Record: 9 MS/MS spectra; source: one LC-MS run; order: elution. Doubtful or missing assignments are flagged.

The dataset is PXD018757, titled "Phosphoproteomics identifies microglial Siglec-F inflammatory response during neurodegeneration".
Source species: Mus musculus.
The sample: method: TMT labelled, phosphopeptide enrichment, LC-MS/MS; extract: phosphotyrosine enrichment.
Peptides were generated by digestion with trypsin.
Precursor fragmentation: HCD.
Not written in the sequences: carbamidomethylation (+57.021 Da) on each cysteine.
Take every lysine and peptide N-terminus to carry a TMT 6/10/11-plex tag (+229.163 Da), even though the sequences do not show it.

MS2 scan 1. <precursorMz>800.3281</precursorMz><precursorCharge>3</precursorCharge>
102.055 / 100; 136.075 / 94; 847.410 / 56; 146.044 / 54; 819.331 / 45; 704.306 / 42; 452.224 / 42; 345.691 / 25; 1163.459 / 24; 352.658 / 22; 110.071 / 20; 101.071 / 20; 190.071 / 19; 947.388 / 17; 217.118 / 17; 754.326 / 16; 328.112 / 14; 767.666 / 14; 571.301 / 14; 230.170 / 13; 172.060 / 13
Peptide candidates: {"SQGS[Phospho]FEYQDTQDHDYGGR": "low, 50%", "S[Phospho]QGSFEYQDTQDHDYGGR": "low, 40%"}
From protein: Protein bassoon (Bsn, O88737)
Assigned peaks for the first candidate:
452.224,y4
704.306,y6
352.658,y6(2+)
819.331,y7
947.388,y8
1163.459,y10
571.301,b4-H3PO4
847.410,b6-H3PO4
767.666,prec-H3PO4(3+)
101.071,Q immonium
102.055,E immonium
110.071,H immonium
136.075,Y immonium
230.170,cleaved tag

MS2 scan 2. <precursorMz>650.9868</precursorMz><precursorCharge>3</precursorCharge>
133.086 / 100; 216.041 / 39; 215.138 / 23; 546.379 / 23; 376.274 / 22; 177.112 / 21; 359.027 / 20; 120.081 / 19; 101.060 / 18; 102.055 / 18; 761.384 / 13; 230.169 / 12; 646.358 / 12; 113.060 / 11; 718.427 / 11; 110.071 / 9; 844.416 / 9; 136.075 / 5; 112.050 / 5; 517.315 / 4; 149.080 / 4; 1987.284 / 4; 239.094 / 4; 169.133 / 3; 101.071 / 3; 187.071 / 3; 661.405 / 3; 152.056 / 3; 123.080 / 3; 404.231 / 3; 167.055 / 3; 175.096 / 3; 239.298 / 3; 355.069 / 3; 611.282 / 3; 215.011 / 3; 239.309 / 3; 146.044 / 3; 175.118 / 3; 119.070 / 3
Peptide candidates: {"SSLEDTY[Phospho]GAGDGLK": "medium, 80%", "SSLEDT[Phospho]YGAGDGLK": "very low, 15%"}
From protein: IQ motif and SEC7 domain-containing protein 2 (Iqsec2, Q5DU25)
Assigned peaks for the first candidate:
376.274,y1
546.379,y3
661.405,y4
718.427,y5
404.231,b2
517.315,b3
646.358,b4
761.384,b5
844.416,b6-H2O
102.055,E immonium
136.075,Y immonium
216.041,Y(ph) immonium
230.169,cleaved tag

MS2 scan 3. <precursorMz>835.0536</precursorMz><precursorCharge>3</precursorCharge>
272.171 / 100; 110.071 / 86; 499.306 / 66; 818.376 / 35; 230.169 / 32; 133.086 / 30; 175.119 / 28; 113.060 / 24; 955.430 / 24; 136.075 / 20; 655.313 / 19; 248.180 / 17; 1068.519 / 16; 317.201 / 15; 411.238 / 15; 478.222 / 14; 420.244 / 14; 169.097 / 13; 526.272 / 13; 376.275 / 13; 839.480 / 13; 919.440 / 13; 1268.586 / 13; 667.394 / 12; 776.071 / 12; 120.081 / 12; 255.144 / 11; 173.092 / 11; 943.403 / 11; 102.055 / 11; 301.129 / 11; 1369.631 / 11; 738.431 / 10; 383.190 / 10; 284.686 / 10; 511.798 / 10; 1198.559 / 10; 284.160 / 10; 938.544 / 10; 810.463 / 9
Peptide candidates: {"SLS[Phospho]PAATVTAELHYEQGS[Phospho]PR": "high, 98%"}
Backbone bonds with an ion: 3 of 19 | From protein: Phospholipid transfer protein C2CD2L (C2cd2l, Q80X80) | Residues whose order the peaks leave open: L2-S18
Assigned peaks:
175.119,y1
272.171,y2
317.201,b1
255.144,y2-NH3
526.272,y5-H3PO4
655.313,y6-H3PO4
818.376,y7-H3PO4
955.430,y8-H3PO4
478.222,y8-H3PO4(2+)
1068.519,y9-H3PO4
1268.586,y11-H3PO4
1369.631,y12-H3PO4
499.306,b3-H3PO4
667.394,b5-H3PO4
738.431,b6-H3PO4
839.480,b7-H3PO4
919.440,b7-H2O
938.544,b8-H3PO4
169.097,internal PA
173.092,internal AT
301.129,internal HY
102.055,E immonium
110.071,H immonium
136.075,Y immonium
230.169,cleaved tag

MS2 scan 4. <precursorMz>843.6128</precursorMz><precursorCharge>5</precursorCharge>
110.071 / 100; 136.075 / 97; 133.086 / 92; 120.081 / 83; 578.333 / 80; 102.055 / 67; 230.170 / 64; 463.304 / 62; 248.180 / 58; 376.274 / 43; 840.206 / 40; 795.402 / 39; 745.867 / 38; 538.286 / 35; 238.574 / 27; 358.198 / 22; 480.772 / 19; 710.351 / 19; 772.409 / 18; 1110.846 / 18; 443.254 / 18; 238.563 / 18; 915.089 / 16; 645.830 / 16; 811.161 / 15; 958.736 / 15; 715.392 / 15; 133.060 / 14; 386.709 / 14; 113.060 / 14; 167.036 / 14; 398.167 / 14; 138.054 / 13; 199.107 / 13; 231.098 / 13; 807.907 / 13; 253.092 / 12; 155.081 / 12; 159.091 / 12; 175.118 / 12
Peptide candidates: {"KEEDDQSEAVYEEMKY[Phospho]PIFDDLGHDSK": "low, 45%", "KEEDDQSEAVY[Phospho]EEMKYPIFDDLGHDSK": "low, 45%"}
From protein: Neuronal tyrosine-phosphorylated phosphoinositide-3-kinase adapter 2 (Nyap2, Q8BM65)
Assigned peaks for the first candidate:
376.274,y1
463.304,y2
578.333,y3
715.392,y4
358.198,y4(2+)
772.409,y5
386.709,y5(2+)
443.254,y6(2+)
480.772,b4(2+)
538.286,b5(2+)
645.830,b7(2+)
710.351,b8(2+)
745.867,b9(2+)
795.402,b10(2+)
840.206,prec-NH3(5+)
253.092,internal HD
102.055,E immonium
110.071,H immonium
120.081,F immonium
136.075,Y immonium
230.170,cleaved tag

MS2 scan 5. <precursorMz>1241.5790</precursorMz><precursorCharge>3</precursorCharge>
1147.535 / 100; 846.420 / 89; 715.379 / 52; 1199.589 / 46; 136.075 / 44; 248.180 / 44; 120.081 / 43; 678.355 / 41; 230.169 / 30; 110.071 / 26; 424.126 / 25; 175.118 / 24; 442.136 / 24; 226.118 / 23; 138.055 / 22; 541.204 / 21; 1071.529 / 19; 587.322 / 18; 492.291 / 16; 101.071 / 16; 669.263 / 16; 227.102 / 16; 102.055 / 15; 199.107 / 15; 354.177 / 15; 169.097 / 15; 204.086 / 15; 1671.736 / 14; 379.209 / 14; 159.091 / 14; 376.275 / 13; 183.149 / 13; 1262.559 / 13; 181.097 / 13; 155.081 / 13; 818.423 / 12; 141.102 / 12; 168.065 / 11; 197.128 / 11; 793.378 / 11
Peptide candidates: {"DIEQMPQQPTY[Phospho]VQALFDFDPQEDGELGFR": "medium, 80%", "DIEQMPQQPT[Phospho]YVQALFDFDPQEDGELGFR": "very low, 10%"}
From protein: Growth factor receptor-bound protein 2 (Grb2, Q60631)
Assigned peaks for the first candidate:
175.118,y1
379.209,y3
492.291,y4
678.355,y6
793.378,y7
1147.535,y10
1262.559,y11
1671.736,y14
587.322,b3
715.379,b4
846.420,b5
1071.529,b7
1199.589,b8
818.423,a5
181.097,internal PT-H2O
199.107,internal PT
226.118,internal PQ
354.177,internal PQQ
424.126,internal PTY[Phospho]-H2O
442.136,internal PTY[Phospho]
541.204,internal PTY[Phospho]V
669.263,internal PTY[Phospho]VQ
101.071,Q immonium
102.055,E immonium
120.081,F immonium
136.075,Y immonium
230.169,cleaved tag

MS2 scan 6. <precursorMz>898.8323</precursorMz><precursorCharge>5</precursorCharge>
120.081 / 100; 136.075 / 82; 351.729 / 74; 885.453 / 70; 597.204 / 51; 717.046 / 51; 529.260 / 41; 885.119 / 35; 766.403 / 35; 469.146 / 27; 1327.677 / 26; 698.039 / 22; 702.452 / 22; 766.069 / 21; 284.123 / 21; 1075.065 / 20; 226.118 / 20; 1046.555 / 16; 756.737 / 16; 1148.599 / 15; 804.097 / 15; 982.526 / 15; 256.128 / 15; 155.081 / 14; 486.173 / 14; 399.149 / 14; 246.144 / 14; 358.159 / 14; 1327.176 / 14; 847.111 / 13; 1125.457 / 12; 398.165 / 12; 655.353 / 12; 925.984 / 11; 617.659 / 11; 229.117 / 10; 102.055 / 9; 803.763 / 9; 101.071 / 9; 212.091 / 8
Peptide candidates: {"KDPEERPTFEYLQGFLEDYFTATEPQY[Phospho]QPGENL": "fairly high, 85%"}
Backbone bonds with an ion: 11 of 32 | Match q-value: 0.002 | From protein: Tyrosine-protein kinase Fyn (Fyn, P39688) | Residues whose order the peaks leave open: K1-D2, P3-Y11, E17-D18, Y19-E24, P25-Q28, P29-E31, N32-L33
Assigned peaks:
246.144,y2
529.260,y5
1125.457,y9
702.452,b2
351.729,b2(2+)
925.984,b11(2+)
617.659,b11(3+)
982.526,b12(2+)
655.353,b12(3+)
1046.555,b13(2+)
698.039,b13(3+)
1075.065,b14(2+)
717.046,b14(3+)
1148.599,b15(2+)
766.069,b15(3+)
803.763,b16(3+)
1327.176,b18(2+)
885.119,b18(3+)
229.117,y2-NH3
358.159,y3-NH3
155.081,internal PG
226.118,internal PQ
284.123,internal PGE
398.165,internal PGEN
469.146,internal PQY[Phospho]
597.204,internal PQY[Phospho]Q
101.071,Q immonium
102.055,E immonium
120.081,F immonium
136.075,Y immonium
766.403,b15(3+) iso1
804.097,b16(3+) iso1
885.453,b18(3+) iso1
1327.677,b18(2+) iso1

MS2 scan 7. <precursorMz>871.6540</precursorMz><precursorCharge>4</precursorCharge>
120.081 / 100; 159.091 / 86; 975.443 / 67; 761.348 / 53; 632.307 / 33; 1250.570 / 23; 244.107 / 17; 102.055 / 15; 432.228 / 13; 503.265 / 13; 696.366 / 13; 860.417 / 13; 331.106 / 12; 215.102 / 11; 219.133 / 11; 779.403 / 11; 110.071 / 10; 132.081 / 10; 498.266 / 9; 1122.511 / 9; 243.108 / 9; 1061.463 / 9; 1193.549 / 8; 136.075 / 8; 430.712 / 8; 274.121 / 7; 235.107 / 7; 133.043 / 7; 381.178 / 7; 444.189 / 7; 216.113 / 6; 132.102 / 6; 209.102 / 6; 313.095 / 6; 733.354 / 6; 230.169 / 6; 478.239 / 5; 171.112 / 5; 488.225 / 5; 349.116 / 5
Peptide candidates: {"SDAEEVDFAGWLCSTIGLNQPST[Phospho]PTHAASI": "fairly high, 95%"}
Backbone bonds with an ion: 14 of 29 | From protein: Dual specificity mitogen-activated protein kinase kinase 1 (Map2k1, P31938) | Residues whose order the peaks leave open: S1-D2, W11-Q20, P21-T23, P24-T25, H26-A28
Assigned peaks:
132.102,y1
219.133,y2
498.266,y5
696.366,y7
1061.463,y10
432.228,b2
503.265,b3
632.307,b4
761.348,b5
860.417,b6
975.443,b7
1122.511,b8
1193.549,b9
1250.570,b10
779.403,y8-H3PO4
733.354,a5
171.112,internal IG
209.102,internal HA
215.102,internal VD
216.113,internal GW-CO
243.108,internal NQ
244.107,internal GW
274.121,internal LC
331.106,internal CST-H2O
349.116,internal CST
478.239,internal PTHAA
102.055,E immonium
110.071,H immonium
120.081,F immonium
133.043,C(cam) immonium
159.091,W immonium
230.169,cleaved tag

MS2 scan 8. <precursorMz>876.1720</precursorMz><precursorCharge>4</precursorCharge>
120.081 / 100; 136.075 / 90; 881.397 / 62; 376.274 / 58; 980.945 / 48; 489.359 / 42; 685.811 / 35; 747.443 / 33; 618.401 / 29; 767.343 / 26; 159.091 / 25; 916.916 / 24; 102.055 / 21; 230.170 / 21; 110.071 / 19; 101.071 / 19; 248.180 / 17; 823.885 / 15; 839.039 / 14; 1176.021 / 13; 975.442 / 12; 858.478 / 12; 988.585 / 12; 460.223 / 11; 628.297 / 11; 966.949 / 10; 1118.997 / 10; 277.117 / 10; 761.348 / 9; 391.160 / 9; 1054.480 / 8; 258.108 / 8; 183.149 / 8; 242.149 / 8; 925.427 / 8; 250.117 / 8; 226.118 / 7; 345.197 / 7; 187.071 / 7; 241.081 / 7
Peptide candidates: {"DDSY[Phospho]RPIVDYIDAQFENYLQEELK": "high, 99%"}
Backbone bonds with an ion: 17 of 23 | From protein: Septin-8 (Septin8, Q8CHH9) | Residues whose order the peaks leave open: S3-V8, L19-Q20
Assigned peaks:
376.274,y1
489.359,y2
618.401,y3
747.443,y4
988.585,y6
345.197,b1
460.223,b2
628.297,b8(2+)
685.811,b9(2+)
767.343,b10(2+)
823.885,b11(2+)
881.397,b12(2+)
916.916,b13(2+)
980.945,b14(2+)
1054.480,b15(2+)
1118.997,b16(2+)
1176.021,b17(2+)
858.478,y5-NH3
187.071,internal DA
242.149,internal LQ
258.108,internal QE
277.117,internal FE
391.160,internal FEN
101.071,Q immonium
102.055,E immonium
120.081,F immonium
136.075,Y immonium
230.170,cleaved tag

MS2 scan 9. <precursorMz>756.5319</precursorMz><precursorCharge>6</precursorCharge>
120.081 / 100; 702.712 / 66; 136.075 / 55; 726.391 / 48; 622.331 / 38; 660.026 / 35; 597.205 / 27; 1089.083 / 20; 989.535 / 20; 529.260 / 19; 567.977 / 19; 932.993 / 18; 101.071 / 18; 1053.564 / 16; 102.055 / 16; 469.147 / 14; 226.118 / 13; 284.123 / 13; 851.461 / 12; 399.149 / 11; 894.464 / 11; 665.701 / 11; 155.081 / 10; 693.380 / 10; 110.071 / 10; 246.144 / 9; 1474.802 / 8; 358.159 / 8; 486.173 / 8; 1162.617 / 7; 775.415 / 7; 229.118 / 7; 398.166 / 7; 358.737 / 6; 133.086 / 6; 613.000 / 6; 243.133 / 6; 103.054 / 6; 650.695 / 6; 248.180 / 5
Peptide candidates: {"KEPEERPTFEYLQAFLEDYFTSTEPQY[Phospho]QPGENL": "low, 50%", "KEPEERPTFEYLQAFLEDY[Phospho]FTSTEPQYQPGENL": "very low, 35%"}
From protein: Proto-oncogene tyrosine-protein kinase Src (Src, P05480)
Assigned peaks for the first candidate:
246.144,y2
529.260,y5
358.737,b2(2+)
851.461,b10(2+)
567.977,b10(3+)
932.993,b11(2+)
622.331,b11(3+)
989.535,b12(2+)
660.026,b12(3+)
1053.564,b13(2+)
702.712,b13(3+)
1089.083,b14(2+)
726.391,b14(3+)
1162.617,b15(2+)
775.415,b15(3+)
894.464,b18(3+)
229.118,y2-NH3
358.159,y3-NH3
155.081,internal PG
226.118,internal PQ
243.133,internal LE
284.123,internal PGE
398.166,internal PGEN
469.147,internal PQY[Phospho]
597.205,internal PQY[Phospho]Q
101.071,Q immonium
102.055,E immonium
120.081,F immonium
136.075,Y immonium